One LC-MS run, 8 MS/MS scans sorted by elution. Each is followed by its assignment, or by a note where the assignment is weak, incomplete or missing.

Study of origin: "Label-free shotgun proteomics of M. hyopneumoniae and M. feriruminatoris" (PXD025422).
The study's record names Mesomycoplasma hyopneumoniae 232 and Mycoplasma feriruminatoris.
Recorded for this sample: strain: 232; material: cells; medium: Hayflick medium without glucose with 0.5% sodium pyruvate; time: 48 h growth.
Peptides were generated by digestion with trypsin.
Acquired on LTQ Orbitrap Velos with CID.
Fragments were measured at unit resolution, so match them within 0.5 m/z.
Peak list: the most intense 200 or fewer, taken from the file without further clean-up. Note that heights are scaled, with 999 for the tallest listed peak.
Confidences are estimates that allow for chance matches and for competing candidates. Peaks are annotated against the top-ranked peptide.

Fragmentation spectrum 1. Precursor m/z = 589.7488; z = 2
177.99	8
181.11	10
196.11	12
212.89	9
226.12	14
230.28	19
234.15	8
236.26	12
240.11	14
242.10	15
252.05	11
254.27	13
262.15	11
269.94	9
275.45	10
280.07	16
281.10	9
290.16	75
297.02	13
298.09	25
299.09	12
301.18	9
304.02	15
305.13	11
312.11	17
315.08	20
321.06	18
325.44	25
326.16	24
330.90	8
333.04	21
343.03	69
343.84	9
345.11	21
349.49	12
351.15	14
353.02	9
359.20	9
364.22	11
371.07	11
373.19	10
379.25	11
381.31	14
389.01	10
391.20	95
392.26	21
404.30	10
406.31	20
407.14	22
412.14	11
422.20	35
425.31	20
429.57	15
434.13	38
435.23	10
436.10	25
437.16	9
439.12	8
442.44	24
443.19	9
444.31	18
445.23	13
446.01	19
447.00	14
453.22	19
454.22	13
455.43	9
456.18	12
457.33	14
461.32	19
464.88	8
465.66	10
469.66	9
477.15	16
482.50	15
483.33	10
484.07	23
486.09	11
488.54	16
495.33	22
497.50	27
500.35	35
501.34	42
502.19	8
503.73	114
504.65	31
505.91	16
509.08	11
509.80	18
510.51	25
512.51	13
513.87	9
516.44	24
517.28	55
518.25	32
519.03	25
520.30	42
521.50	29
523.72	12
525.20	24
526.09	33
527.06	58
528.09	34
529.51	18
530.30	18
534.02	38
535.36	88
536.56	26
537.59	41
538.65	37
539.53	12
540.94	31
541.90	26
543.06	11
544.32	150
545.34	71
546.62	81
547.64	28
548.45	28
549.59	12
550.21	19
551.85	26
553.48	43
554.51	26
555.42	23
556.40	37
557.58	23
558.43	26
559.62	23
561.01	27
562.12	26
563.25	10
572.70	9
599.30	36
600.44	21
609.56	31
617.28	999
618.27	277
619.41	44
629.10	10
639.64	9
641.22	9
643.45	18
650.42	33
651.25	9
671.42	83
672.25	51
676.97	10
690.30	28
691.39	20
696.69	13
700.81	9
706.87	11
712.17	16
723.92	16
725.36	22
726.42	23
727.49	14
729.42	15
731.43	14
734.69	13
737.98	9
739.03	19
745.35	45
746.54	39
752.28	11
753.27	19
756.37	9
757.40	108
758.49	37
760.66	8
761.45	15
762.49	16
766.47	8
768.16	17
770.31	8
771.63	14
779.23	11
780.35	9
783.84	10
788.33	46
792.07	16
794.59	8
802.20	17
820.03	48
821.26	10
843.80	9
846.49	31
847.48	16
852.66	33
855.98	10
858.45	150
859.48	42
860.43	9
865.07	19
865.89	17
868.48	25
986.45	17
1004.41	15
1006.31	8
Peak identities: nothing assigned
Putative peptide: unassigned

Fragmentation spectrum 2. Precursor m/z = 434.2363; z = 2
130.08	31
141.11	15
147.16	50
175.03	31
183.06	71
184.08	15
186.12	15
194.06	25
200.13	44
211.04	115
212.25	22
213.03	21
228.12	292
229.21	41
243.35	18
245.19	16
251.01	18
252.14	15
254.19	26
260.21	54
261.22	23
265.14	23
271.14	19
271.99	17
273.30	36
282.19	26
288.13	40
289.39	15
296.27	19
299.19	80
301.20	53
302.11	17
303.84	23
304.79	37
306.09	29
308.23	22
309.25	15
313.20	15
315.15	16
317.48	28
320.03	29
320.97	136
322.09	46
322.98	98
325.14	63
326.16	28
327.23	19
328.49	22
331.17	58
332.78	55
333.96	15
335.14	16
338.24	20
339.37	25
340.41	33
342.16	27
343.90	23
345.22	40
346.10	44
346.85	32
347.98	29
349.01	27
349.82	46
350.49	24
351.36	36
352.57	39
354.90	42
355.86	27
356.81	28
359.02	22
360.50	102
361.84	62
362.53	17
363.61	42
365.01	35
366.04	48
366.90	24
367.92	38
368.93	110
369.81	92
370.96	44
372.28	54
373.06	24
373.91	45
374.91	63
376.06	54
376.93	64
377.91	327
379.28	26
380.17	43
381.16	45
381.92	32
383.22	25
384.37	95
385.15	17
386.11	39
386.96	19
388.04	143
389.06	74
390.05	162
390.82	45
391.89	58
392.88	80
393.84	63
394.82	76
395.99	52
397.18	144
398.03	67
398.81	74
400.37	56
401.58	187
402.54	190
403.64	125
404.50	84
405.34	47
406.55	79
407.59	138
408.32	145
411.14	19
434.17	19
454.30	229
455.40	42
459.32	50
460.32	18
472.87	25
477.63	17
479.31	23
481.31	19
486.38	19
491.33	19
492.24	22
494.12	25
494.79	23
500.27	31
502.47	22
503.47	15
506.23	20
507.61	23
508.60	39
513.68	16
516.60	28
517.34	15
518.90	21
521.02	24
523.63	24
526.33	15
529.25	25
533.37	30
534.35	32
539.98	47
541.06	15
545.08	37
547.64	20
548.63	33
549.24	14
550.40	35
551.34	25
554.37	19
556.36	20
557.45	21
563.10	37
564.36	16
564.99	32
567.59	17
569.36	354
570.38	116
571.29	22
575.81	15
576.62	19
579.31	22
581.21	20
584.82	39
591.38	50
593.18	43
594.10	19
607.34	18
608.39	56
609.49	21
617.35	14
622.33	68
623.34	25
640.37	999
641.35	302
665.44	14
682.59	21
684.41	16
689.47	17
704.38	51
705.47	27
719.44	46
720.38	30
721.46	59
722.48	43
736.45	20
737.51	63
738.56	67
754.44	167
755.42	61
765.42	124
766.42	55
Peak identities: y1+ (147.16); a2+ (200.13); b2-NH3+ (211.04); b2+ (228.12); y2+ (260.21); b3-NH3+ (282.19); b3+ (299.19); y6++ (320.97); y7++ (377.91); y3+ or b4-NH3+ (397.18); y4+ (454.30); y4+ M+1 (455.40); y5+ (569.36); y5+ M+1 (570.38); b6+ (608.39); b6+ M+1 (609.49); y6+ (640.37); y6+ M+1 (641.35); b7+ (721.46); y7+ (754.44); y7+ M+1 (755.42)
Putative peptide: LNADGHIK
Probability: 0.98
Competing matches: n/a
Error: -3.4 ppm

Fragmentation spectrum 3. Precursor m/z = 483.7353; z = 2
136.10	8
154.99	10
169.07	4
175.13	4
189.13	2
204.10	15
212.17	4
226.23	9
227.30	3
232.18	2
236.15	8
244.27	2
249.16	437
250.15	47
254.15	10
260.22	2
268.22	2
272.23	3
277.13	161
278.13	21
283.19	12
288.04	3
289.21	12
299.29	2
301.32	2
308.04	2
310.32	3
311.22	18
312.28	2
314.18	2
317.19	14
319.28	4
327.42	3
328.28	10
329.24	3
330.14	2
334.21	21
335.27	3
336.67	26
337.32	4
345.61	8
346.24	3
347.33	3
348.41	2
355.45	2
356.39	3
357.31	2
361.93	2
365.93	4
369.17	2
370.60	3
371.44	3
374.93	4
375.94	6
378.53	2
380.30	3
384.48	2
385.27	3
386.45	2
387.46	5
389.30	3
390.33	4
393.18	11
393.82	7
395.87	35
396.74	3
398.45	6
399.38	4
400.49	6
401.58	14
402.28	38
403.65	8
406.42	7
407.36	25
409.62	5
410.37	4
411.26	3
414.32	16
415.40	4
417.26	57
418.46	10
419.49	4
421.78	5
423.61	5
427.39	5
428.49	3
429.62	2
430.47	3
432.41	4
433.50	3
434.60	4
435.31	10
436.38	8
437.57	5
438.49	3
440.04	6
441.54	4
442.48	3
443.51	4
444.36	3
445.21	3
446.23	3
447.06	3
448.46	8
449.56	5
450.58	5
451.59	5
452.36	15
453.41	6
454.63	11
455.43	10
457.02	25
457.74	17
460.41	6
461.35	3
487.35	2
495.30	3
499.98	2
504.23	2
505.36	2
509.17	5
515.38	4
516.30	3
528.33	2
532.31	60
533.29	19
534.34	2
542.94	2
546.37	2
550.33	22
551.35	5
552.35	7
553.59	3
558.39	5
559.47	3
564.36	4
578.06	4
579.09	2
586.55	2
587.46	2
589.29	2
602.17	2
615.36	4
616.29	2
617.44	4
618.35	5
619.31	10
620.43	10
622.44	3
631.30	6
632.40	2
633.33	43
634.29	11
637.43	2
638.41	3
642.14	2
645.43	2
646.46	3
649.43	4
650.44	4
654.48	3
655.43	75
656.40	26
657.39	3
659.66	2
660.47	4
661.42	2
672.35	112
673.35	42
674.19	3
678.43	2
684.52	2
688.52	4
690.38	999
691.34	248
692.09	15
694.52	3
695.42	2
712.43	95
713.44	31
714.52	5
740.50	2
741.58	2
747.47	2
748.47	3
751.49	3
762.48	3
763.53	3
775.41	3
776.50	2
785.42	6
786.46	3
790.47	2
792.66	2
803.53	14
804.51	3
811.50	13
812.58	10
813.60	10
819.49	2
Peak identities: a2+ (249.16); b2+ (277.13); b3+ (334.21); y6-H2O++ (336.67); y7++ (402.28); a4+ (407.36); b5+ (550.33); b5+ M+1 (551.35); y5+ (633.33); y5+ M+1 (634.29); y6-H2O+ (672.35); y6+ (690.38); y6+ M+1 (691.34)
Putative peptide: YIGTDQNR
Probability: 0.95
Competing matches: n/a
Error: -0.6 ppm

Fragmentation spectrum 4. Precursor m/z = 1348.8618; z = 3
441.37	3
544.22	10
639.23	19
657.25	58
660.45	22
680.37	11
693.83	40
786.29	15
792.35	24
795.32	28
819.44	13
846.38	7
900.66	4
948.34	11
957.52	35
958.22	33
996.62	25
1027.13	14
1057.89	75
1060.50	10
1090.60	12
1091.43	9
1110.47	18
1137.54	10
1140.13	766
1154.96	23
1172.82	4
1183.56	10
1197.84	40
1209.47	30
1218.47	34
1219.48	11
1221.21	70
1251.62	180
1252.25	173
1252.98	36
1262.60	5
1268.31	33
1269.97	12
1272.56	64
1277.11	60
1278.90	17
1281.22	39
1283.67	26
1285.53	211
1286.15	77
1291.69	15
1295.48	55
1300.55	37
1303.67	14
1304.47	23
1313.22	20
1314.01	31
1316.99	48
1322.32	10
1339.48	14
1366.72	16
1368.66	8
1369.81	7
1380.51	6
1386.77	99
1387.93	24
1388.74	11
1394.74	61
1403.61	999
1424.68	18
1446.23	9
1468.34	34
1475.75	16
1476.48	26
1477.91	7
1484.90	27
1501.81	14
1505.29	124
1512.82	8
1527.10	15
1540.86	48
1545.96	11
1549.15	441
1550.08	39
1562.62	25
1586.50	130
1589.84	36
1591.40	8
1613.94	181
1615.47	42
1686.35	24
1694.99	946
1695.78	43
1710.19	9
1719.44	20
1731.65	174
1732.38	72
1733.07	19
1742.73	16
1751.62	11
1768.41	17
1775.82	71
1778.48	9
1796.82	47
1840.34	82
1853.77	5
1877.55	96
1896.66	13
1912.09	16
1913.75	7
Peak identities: nothing assigned
Putative peptide: not identified

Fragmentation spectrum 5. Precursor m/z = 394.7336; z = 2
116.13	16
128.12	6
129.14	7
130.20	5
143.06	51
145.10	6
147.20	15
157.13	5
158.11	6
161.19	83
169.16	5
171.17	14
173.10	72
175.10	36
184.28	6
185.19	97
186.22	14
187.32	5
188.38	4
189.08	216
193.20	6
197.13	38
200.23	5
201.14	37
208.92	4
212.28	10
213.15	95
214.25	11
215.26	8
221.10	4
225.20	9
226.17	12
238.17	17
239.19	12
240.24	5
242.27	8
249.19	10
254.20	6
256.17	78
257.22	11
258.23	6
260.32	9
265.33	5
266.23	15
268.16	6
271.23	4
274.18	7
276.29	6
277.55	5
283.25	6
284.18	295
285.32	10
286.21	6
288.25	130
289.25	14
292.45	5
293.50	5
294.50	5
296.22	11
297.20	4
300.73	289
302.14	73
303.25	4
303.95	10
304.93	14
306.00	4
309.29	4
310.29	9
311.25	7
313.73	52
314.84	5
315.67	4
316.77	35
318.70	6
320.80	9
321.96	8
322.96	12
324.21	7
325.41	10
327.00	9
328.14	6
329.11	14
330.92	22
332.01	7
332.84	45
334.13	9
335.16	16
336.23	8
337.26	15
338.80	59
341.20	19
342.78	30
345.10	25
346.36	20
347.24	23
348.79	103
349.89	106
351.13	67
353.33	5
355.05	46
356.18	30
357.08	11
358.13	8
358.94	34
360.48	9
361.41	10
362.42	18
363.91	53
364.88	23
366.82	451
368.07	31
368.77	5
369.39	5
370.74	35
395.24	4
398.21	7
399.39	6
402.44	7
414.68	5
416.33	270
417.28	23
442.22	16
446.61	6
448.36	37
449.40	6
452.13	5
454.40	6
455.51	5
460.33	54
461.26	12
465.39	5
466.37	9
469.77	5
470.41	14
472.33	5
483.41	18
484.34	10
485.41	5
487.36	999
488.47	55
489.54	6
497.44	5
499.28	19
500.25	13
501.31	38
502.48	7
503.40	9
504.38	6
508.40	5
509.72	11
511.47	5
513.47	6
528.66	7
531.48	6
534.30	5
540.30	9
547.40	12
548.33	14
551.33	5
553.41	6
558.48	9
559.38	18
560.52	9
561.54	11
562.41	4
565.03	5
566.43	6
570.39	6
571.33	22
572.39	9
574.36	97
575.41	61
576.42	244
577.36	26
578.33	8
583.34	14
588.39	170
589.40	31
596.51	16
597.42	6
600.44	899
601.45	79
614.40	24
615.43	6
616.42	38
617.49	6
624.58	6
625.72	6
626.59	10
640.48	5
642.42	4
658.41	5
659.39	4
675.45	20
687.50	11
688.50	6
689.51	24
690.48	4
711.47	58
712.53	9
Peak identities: a2+ (161.19); y1+ (175.10); b2+ (189.08); b3-H2O+ (284.18); y2+ (288.25); y5++ (300.73); b3+ (302.14); y3+ (416.33); y3+ M+1 (417.28); y4+ (487.36); y4+ M+1 (488.47); b5+ (501.31); b5+ M+1 (502.48); y5+ (600.44); y5+ M+1 (601.45); b6+ (614.40); b6+ M+1 (615.43)
Putative peptide: STIAQIR
Probability: 0.95
Competing matches: n/a
Error: -3.2 ppm

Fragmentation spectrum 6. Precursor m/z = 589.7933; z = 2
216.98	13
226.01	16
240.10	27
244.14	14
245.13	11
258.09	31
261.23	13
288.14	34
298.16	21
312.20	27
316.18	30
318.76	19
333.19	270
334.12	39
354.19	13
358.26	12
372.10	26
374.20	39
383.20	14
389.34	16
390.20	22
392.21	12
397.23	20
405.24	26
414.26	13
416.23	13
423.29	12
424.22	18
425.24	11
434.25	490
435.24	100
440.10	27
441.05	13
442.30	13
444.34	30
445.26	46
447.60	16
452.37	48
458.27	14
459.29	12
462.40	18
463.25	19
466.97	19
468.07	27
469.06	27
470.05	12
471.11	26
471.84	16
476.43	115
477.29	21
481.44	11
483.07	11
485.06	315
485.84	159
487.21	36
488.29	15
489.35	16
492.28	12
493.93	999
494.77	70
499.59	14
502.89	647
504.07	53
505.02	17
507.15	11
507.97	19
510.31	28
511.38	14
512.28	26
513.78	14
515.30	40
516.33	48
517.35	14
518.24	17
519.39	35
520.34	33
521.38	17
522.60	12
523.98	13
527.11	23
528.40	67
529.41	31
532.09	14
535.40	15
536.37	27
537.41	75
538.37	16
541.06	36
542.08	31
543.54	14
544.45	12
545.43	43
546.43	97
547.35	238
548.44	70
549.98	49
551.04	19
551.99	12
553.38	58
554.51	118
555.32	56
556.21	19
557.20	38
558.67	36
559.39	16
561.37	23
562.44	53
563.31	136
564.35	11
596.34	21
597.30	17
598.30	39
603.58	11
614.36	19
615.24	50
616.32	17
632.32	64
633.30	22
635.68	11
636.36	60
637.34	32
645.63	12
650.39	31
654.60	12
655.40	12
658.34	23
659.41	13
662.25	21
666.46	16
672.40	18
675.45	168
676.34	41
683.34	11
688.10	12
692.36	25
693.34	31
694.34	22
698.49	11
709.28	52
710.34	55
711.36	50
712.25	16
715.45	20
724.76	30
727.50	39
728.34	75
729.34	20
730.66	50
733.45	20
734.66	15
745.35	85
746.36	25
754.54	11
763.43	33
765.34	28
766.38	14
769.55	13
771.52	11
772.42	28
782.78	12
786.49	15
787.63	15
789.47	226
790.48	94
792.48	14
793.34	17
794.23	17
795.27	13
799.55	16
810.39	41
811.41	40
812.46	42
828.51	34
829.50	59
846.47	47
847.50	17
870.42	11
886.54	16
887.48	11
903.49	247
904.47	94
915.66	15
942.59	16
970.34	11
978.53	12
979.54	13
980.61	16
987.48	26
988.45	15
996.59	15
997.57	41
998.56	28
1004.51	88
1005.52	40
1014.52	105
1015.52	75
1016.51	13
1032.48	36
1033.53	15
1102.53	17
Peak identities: b3-H2O+ (258.09); y2-NH3+ (316.18); y2+ (333.19); b4-H2O+ (372.10); b4+ (390.20); y3+ (434.25); y3+ M+1 (435.24); b5-NH3+ (487.21); b5-NH3+ M+1 (488.29); y8-H2O++ (493.93); y8++ (502.89); y9++ (546.43); y4+ (547.35); y4+ M+1 (548.44); b6-NH3+ (615.24); b6-NH3+ M+1 (616.32); b6+ (632.32); b6+ M+1 (633.30); y5-NH3+ (658.34); y5+ (675.45); y5+ M+1 (676.34); b7-NH3+ (728.34); b7-NH3+ M+1 (729.34); b7+ (745.35); b7+ M+1 (746.36); y6-NH3+ (772.42); y6+ (789.47); y6+ M+1 (790.48); b8+ (846.47); b8+ M+1 (847.50); y7+ (903.49); y7+ M+1 (904.47); y8-NH3+ (987.48); y8-NH3+ M+1 (988.45); y8+ (1004.51); y8+ M+1 (1005.52); b9-H2O+ (1014.52); b9+ (1032.48); b9+ M+1 (1033.53)
Putative peptide: SSTNNQLTWK
Probability: 0.99
Competing matches: n/a
Error: -0.6 ppm

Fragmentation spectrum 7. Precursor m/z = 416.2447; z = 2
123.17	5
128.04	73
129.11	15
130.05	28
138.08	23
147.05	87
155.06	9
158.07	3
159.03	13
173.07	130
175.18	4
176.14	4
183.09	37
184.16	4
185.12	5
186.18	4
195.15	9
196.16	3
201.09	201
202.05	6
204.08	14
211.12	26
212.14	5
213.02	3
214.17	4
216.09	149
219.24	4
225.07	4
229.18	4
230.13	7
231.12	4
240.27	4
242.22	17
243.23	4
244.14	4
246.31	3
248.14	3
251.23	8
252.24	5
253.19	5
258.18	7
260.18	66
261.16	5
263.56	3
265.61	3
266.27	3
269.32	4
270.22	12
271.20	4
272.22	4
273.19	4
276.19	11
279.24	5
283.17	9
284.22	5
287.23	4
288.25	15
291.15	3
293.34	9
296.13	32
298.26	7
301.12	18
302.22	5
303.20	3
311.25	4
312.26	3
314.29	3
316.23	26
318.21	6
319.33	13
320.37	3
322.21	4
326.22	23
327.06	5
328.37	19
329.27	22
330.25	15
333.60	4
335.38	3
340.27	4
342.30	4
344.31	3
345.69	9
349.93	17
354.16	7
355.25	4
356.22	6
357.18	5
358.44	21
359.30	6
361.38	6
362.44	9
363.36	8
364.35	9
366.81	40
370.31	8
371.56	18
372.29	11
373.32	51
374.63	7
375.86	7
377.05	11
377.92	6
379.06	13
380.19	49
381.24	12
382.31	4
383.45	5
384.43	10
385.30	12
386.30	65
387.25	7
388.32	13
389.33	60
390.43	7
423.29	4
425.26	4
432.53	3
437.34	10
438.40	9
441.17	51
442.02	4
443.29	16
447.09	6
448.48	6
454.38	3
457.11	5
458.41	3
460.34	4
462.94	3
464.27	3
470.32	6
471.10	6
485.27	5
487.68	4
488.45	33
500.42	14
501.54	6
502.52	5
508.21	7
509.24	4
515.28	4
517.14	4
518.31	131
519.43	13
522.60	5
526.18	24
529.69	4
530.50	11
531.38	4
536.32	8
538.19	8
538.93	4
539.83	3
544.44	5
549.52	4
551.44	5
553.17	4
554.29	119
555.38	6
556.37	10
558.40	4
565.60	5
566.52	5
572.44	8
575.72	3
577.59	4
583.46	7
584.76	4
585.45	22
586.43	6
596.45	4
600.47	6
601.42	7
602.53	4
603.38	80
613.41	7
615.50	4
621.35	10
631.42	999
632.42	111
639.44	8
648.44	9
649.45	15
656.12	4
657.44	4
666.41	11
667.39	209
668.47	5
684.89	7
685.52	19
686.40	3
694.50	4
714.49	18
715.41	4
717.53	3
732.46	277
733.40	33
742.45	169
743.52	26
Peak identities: y1-NH3+ (130.05); y1+ (147.05); a2+ (173.07); b2-H2O+ (183.09); b2+ (201.09); y5++ (316.23); y6++ (366.81); y3+ (389.33); y3+ M+1 (390.43); y4+ (518.31); y4+ M+1 (519.43); y5+ (631.42); y5+ M+1 (632.42); b6-H2O+ (667.39); b6-H2O+ M+1 (668.47); y6+ (732.46); y6+ M+1 (733.40)
Putative peptide: VTLEIEK
Probability: 0.95
Competing matches: n/a
Error: -0.1 ppm

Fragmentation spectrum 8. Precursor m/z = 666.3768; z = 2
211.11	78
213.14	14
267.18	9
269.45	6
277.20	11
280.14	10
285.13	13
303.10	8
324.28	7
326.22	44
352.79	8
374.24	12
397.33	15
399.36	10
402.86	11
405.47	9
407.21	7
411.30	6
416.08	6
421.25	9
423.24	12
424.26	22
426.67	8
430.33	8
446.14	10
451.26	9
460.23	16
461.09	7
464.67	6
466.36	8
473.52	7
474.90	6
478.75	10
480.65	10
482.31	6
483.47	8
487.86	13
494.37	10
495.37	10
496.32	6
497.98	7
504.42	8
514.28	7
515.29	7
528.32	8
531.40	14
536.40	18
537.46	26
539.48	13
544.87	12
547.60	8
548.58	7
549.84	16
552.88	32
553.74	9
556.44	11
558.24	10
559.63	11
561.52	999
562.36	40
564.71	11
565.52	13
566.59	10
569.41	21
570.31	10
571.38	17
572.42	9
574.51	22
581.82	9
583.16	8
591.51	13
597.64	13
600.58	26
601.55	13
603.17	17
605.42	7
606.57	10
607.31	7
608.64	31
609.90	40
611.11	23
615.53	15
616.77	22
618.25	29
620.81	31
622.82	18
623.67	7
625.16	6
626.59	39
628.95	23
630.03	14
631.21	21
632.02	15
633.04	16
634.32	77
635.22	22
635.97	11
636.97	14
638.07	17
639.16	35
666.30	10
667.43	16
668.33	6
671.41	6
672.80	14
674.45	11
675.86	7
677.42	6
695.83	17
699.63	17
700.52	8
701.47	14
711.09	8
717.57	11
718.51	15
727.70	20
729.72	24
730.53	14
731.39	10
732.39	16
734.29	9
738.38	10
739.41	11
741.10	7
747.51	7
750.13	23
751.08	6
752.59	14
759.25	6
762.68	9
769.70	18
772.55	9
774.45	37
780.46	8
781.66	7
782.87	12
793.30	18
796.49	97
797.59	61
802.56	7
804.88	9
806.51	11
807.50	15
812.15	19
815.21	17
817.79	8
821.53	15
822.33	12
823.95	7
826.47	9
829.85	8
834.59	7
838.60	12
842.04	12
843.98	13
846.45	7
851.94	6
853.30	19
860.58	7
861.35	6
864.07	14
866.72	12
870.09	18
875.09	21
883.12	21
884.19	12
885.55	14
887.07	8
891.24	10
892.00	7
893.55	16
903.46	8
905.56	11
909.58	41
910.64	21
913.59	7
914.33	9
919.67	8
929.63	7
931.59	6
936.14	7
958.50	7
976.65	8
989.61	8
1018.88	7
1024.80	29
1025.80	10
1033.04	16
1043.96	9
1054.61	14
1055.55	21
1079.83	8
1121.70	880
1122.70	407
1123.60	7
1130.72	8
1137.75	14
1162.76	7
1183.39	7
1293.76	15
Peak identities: nothing assigned
Putative peptide: unknown